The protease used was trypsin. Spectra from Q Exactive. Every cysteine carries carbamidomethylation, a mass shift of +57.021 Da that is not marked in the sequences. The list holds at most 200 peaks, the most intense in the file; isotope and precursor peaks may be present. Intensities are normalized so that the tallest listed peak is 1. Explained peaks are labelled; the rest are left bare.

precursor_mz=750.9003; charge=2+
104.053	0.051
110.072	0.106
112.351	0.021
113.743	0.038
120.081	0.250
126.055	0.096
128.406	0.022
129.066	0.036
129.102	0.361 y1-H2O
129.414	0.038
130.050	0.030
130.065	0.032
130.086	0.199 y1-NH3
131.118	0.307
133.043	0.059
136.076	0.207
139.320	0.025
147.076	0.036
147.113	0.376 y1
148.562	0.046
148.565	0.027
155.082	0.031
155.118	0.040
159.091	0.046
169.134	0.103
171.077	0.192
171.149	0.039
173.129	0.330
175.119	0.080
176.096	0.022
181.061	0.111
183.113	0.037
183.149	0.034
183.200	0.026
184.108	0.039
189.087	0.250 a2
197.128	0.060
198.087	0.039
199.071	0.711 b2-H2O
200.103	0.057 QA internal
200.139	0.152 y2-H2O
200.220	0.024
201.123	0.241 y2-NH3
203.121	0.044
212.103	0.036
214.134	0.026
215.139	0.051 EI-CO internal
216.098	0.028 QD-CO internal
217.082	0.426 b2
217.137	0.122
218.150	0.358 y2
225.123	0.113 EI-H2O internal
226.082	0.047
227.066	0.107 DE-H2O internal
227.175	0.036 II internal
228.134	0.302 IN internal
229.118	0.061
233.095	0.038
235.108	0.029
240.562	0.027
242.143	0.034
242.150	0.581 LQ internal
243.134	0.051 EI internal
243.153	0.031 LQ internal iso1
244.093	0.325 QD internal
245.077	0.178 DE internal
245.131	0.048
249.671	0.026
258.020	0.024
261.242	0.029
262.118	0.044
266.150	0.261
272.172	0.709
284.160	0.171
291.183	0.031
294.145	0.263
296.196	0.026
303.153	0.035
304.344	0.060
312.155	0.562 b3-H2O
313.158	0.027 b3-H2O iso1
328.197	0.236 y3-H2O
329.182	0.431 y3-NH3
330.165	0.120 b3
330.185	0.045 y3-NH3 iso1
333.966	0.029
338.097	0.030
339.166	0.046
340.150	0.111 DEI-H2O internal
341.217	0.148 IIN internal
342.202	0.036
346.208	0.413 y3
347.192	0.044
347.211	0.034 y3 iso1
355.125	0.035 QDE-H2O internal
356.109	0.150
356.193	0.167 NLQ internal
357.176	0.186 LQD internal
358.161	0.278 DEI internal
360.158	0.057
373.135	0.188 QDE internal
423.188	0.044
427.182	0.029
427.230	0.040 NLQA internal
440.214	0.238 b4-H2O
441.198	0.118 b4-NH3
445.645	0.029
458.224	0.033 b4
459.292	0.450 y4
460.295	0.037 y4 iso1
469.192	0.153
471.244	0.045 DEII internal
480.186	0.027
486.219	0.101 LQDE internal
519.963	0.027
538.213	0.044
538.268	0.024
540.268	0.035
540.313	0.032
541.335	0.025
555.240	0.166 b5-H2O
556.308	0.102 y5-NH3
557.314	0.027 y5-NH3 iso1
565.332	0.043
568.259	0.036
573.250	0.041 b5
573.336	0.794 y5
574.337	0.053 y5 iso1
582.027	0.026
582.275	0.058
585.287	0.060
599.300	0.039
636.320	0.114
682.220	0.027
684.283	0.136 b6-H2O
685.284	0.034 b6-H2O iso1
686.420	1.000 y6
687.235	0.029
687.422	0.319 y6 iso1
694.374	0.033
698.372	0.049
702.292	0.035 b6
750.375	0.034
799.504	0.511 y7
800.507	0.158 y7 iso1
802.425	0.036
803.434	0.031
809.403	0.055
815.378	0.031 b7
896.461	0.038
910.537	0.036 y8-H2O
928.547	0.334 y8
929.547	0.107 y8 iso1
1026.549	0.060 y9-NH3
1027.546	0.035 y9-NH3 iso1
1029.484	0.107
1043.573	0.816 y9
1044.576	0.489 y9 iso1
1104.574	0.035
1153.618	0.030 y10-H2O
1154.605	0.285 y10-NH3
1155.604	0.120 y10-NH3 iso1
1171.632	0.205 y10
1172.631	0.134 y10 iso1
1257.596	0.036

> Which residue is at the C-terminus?
Lysine (K).

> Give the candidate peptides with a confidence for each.
ESLQDEIINLQAK
Posterior probability: 99%
Next best: none

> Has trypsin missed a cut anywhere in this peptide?
Missed sites: 0.